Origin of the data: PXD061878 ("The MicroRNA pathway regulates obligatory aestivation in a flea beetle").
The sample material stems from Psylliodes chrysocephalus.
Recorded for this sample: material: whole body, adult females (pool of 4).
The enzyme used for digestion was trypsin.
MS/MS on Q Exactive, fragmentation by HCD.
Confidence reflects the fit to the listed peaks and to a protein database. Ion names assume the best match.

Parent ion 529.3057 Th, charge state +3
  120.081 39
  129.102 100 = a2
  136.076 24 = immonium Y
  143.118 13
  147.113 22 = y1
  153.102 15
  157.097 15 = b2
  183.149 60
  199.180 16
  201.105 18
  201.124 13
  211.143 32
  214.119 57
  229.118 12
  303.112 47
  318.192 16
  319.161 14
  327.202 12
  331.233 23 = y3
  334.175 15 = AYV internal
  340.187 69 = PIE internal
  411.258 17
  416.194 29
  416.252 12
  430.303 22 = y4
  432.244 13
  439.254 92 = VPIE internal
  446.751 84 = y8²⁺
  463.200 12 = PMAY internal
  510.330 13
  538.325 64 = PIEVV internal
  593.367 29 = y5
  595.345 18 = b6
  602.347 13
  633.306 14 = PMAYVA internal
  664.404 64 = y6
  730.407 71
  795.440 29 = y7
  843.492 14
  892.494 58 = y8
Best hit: GVPIEVVPMAYVAIK
Confidence: firm
PTMs: none | Chemical formula: C75H124N16O19S | Mass error: +0.2 ppm | Backbone bonds with an ion: 9 of 14 | Source protein: ribose-5-phosphate isomerase (PSYICH_LOCUS6646, A0A9P0CUW0) | Residues: 157-171 | Species: Psylliodes chrysocephalus | Residues whose order the peaks leave open: G1-V2, P3-V6, A13-I14